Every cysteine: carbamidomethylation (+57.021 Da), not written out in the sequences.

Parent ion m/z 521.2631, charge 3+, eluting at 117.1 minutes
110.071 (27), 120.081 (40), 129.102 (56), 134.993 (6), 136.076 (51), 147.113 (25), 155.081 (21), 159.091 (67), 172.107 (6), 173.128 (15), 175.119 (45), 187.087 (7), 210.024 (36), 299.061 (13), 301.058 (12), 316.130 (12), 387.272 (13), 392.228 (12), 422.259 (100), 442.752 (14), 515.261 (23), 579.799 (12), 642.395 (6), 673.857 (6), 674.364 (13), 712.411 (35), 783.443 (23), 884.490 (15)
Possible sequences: {"QAWEYTASTHLVR": "90%"}
Elemental formula: C70H104N20O21; Mass error: -0.7 ppm; Intensity explained: 50%; Backbone bonds with an ion: 5 of 12; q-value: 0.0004; Protein's organism: Pseudomonas putida; Stretches of unproven order: Q1-Y5, S8-H10, L11-V12
Peak labels:
159.091 imm(W)
136.076 imm(Y)
175.119 y1
712.411 y6
110.071 imm(H)
515.261 p-H2O^3
783.443 y7
884.490 y8
442.752 y8^2
387.272 y3
316.130 internal WE
579.799 y10-H2O^2
392.228 y7^2
172.107 a2

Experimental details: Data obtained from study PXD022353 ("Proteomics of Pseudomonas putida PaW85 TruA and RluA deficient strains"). Taxon: Pseudomonas putida KT2440. Sample details: strain: PaW85 (KT2440 isogenic); material: whole cells; genotype: truA deletion; medium: M9 glucose + casamino acids; time: mid-log phase. Enzyme: trypsin. Measured on LTQ Orbitrap XL.